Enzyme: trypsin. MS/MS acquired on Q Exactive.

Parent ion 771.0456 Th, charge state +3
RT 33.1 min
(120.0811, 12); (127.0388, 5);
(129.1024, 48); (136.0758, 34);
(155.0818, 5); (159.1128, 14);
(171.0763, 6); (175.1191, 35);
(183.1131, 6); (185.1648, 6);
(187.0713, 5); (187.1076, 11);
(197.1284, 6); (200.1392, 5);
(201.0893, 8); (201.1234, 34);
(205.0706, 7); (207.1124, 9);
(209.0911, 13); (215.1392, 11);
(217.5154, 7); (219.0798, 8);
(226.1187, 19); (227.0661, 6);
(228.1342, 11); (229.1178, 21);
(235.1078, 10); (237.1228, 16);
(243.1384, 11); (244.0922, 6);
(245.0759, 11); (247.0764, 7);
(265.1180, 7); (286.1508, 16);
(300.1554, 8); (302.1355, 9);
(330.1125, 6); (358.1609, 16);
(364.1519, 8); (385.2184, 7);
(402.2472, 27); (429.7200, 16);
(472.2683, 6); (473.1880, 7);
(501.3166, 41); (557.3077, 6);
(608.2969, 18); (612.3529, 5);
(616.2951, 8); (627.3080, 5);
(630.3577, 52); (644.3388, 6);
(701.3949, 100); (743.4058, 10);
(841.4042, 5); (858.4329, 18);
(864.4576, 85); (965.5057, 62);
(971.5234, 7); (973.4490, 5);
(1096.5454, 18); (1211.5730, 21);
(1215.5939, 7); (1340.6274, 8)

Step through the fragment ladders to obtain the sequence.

The 3+ precursor at m/z 771.0456 corresponds to a neutral mass of 2310.115 Da.

y ions in order from the C-terminus, measured from water plus a proton (19.018):
y1 175.1191: +156.1013 = R
y3 402.2472: +227.1281 = a gap (could be A + R, or L/I + N, or Q + V, in either order)
y4 501.3166: +99.0694 = V
y5 630.3577: +129.0411 = E
y6 701.3949: +71.0372 = A
y7 864.4576: +163.0627 = Y
y8 965.5057: +101.0481 = T
y9 1096.5454: +131.0397 = M
y10 1211.5730: +115.0276 = D
y11 1340.6274: +129.0544 = E
Between the last y ion and the whole peptide (MH+): 970.49 = a gap that this step does not resolve

b ladder, read from the N-terminal end, beginning with a proton (1.007):
b 557.3077: +556.3004 = a gap that this step does not resolve
b 644.3388: +87.0311 = S
b 743.4058: +99.0670 = V
b 858.4329: +115.0271 = D
b 971.5234: +113.0905 = L/I
b 1215.5939: +244.0705 = a gap (could be D + E, or M(+15.99) + P, in either order)

These singly charged ions give only part of the sequence: [556.3004 Da]SVDLEDMTYAEV[227.1281 Da]R. L = Leu or Ile.

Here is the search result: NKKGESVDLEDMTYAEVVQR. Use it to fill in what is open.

NKKGE weighs 556.297, for the gap of 556.3004.
VQ weighs 227.127, for the gap of 227.1281.
Total: 2310.116 Da calculated, 2310.115 Da from the precursor.

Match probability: 98%
Annotation: 136.08: Imm-Y, 159.11: int(SV-CO), 175.12: y1, 187.07: int(GE), 187.11: int(SV), 200.14: int(VQ-CO), 201.09: int(AE), 201.12: int(DL-CO), 207.11: int(YA-CO), 219.08: int(DM-CO), 226.12: b2-NH3, 227.07: int(ED-H2O), 228.13: int(VQ), 229.12: int(DL), 235.11: int(YA), 237.12: int(TY-CO), 245.08: int(ED), 247.08: int(DM), 265.12: int(TY), 286.15: y2-NH3, 300.16: int(AEV), 302.14: int(SVD), 358.16: int(DLE), 364.15: int(YAE), 385.22: y3-NH3, 402.25: y3, 429.72: b8^2+, 473.19: int(DLED), 501.32: y4, 557.31: b5, 608.30: b11^2+, 612.35: y5-H2O, 627.31: b6-NH3, 630.36: y5, 644.34: b6, 701.39: y6, 743.41: b7, 858.43: b8, 864.46: y7, 965.51: y8, 971.52: b9, 1096.55: y9, 1211.57: y10, 1215.59: b11, 1340.63: y11